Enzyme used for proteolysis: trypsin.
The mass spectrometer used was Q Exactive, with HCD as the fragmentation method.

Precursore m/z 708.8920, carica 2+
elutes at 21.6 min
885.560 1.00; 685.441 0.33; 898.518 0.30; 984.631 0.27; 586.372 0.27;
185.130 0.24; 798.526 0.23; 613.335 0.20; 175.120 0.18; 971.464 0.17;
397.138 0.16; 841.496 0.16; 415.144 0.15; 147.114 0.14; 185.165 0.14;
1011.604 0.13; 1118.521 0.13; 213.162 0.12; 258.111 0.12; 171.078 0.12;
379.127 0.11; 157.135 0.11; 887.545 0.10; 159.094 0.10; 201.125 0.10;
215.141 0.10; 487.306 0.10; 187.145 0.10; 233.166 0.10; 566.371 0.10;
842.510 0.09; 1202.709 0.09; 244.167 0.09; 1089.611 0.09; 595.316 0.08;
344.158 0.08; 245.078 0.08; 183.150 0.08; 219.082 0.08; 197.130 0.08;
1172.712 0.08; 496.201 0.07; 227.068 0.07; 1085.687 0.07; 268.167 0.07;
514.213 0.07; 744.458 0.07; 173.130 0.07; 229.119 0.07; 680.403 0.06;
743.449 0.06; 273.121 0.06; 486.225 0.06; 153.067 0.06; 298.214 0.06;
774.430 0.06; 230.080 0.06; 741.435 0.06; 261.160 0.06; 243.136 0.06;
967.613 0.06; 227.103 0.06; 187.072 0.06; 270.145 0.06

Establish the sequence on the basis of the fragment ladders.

Precursor: m/z 708.8920; charge: 2+; neutral mass: 1415.769 Da.

y series, C-terminal end first, starting from the mass of water plus a proton (19.018):
y1 175.120: +156.102 = R
y 487.306: +312.186 = a mass that would fit R + R
y 586.372: +99.066 = V
y 685.441: +99.069 = V
y 798.526: +113.085 = L/I
y 885.560: +87.034 = S
y 984.631: +99.071 = V
y 1085.687: +101.056 = T
y 1172.712: +87.025 = S
Last y -> MH+ (whole peptide): 244.06 = a gap consistent with D + E

Result: {244.06}STVSLVV{312.186}R, incomplete where a mass is shown. Mass does not tell L from I, so L stands for either.

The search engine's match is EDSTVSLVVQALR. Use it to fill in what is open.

244.06 Da is ED, whose residues add up to 244.070.
312.186 Da is QAL, whose residues add up to 312.180.
The peptide's calculated mass is 1415.762 Da.

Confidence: almost certain, 99%
Fragment annotation: [(175.120, "y1"), (487.306, "y4"), (586.372, "y5"), (685.441, "y6"), (798.526, "y7"), (885.560, "y8"), (984.631, "y9"), (1085.687, "y10"), (1172.712, "y11"), (245.078, "b2"), (227.068, "b2-H2O")]